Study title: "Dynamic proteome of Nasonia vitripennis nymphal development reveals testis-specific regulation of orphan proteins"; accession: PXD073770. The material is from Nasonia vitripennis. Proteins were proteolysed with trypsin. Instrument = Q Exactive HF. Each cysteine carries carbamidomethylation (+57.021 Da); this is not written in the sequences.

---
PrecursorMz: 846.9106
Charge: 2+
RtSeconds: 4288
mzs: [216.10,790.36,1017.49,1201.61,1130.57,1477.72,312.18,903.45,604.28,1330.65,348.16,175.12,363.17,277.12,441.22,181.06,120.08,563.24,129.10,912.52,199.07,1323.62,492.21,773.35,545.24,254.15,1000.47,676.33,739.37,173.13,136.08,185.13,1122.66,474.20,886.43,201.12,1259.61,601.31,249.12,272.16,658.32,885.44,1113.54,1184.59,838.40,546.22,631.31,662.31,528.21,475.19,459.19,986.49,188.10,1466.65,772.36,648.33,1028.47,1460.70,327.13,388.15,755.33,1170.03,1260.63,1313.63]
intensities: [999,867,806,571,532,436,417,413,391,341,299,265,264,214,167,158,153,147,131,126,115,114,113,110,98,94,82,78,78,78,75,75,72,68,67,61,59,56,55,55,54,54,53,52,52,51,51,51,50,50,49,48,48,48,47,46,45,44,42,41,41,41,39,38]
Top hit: SQFEALNIWYEHR
P(correct): 99%
Calculated mass: 1691.8056 Da
Mass error: +0.6 ppm
Share of listed intensity explained: 76%
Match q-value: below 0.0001
Measured neutral mass: 1691.807 Da
Stretches of unproven order: S1-Q2, N7-I8
Fragment assignments: 216.10 (b(2)); 1017.49 (y(7)); 1201.61 (y(9)); 1130.57 (y(8)); 1477.72 (y(11)); 312.18 (y(2)); 903.45 (b(8)); 604.28 (y(4)); 1330.65 (y(10)); 348.16 (internal-FEA); 175.12 (y(1)); 363.17 (b(3)); 277.12 (internal-FE); 441.22 (y(3)); 120.08 (imm(F)); 563.24 (b(5)); 199.07 (b(2)-NH3); 492.21 (b(4)); 773.35 (b(7)-NH3); 545.24 (b(5)-H2O); 1000.47 (y(7)-NH3); 676.33 (b(6)); 739.37 (y(11)++); 136.08 (imm(Y)); 185.13 (internal-AL); 474.20 (b(4)-H2O); 886.43 (b(8)-NH3); 601.31 (y(9)++); 249.12 (internal-FE-CO); 658.32 (b(6)-H2O); 885.44 (b(8)-H2O); 1113.54 (y(8)-NH3); 1184.59 (y(9)-NH3); 838.40 (precursor-NH3++); 546.22 (b(5)-NH3); 188.10 (a(2)); 772.36 (b(7)-H2O); 1460.70 (y(11)-NH3); 1313.63 (y(10)-NH3)